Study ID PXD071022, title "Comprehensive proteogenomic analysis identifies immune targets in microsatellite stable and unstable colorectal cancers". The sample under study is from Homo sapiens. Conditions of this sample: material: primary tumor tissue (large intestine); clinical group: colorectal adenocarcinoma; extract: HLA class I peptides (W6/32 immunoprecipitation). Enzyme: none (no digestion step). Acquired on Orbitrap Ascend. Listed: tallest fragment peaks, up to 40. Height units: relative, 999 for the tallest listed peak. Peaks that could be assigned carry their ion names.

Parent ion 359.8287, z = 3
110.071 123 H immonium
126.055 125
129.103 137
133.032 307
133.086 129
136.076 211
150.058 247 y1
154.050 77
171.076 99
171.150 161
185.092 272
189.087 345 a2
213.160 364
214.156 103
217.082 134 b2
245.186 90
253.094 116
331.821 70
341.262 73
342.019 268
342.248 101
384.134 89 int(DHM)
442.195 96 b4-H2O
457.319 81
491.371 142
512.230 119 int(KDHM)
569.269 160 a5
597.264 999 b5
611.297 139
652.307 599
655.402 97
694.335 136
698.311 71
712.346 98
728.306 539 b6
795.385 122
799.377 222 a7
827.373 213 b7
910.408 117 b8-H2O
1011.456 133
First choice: SEKDHMVTM
Chance of being right: 99%
Next best: -
Modifications: none
Elemental formula: C43H72N12O16S2
Bonds covered: 5 of 8
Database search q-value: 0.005
Protein: H/ACA ribonucleoprotein complex subunit DKC1 (DKC1, O60832)
Location: 255-263
Taxon: Homo sapiens
Measured neutral mass: 1076.464 Da
Residues the ladder does not order: S1-E2, K3-H5